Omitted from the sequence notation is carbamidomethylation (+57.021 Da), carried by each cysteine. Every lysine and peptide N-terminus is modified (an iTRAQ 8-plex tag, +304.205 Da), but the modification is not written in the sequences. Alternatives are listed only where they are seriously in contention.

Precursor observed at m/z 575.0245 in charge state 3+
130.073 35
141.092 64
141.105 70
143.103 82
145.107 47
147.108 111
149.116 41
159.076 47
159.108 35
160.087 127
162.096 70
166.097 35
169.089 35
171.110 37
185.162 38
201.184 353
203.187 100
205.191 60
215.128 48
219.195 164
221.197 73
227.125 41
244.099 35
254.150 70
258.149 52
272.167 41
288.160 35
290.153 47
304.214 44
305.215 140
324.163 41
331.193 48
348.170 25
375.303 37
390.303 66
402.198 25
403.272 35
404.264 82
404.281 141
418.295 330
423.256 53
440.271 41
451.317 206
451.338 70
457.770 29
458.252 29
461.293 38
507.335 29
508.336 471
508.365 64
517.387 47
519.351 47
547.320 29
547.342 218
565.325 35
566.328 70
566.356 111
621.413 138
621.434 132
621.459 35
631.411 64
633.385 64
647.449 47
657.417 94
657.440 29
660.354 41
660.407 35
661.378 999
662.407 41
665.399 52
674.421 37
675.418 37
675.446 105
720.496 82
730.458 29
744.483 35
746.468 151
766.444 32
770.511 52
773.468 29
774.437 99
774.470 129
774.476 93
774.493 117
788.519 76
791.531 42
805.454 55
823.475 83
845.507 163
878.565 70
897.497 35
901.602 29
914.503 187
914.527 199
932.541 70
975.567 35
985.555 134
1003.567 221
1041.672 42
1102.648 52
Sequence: IENIASAVLGK
Certainty: 99%
Modifications: only the fixed ones
Formula: C63[13C]14H135N19[15N]2O22
Precursor error: +0.9 ppm
Intensity explained: 44%
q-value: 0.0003
Neutral mass: 1722.052 Da
Residues the ladder does not order: none
Ions assigned: y1 451.32, y2 508.34, y3 621.43, y4 720.50, y5 791.53, y6 878.57, b1 418.30, b2 547.34, b3 661.38, b4 774.47, b5 845.51, b6 932.54, b7 1003.57, b8 1102.65, b6-H2O 914.53, b7-H2O 985.56, a1 390.30, a2 519.35, a3 633.39, internal AS 159.08, tag ion 305.22

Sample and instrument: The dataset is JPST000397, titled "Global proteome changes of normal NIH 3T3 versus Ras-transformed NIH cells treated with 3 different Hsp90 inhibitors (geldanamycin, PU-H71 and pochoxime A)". Sample source (organism): Mus musculus. Conditions of this sample: material: cultured fibroblast cells; time: 24 h treatment; medium: DMEM with 10% fetal bovine serum; mixed in run: normal NIH-3T3 and Ras-transformed NIH-3T3 cells treated with vehicle (DMSO), geldanamycin, PU-H71 or pochoxime A. Enzyme: trypsin. Acquired on TripleTOF 5600.